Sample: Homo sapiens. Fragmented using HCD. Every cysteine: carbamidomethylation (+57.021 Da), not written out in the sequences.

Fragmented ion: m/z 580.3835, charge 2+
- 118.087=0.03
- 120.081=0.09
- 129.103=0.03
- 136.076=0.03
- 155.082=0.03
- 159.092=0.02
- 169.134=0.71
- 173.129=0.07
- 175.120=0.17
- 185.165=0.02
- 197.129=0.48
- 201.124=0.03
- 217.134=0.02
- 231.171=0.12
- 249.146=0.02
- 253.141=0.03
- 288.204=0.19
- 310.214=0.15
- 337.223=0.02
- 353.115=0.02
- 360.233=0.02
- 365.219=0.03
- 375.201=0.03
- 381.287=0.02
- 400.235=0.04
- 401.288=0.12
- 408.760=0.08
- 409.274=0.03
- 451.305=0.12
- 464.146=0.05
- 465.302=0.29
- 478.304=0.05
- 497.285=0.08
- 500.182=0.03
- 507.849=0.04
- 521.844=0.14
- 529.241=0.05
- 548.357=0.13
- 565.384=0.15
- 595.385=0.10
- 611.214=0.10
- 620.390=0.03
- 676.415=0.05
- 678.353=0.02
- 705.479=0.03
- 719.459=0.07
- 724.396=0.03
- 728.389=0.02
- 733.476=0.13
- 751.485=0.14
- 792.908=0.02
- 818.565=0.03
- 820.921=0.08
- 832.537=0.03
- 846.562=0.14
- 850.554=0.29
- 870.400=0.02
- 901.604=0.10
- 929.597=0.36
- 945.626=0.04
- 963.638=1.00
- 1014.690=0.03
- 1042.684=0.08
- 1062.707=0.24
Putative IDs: {"PVLVRPGPLLV": 0.99}
Modified residues: none
Theoretical neutral mass: 1158.7489 Da
Share of listed intensity explained: 69%
Bond coverage: 9 of 10
Taxon: Homo sapiens
Peaks accounted for: y1 = 118.087, internal PG = 155.082, a2 = 169.134, b2 = 197.129, y2 = 231.171, b3 = 310.214, b7^2 = 360.233, internal PGPL = 365.219, b8^2 = 408.760, b9^2 = 465.302, internal PGPLL = 478.304, b10^2 = 521.844, b5-NH3 = 548.357, b5 = 565.384, y6 = 595.385, b7 = 719.459, y7 = 751.485, y8 = 850.554, a9 = 901.604, b9 = 929.597, y9 = 963.638, a10 = 1014.690, b10 = 1042.684, y10 = 1062.707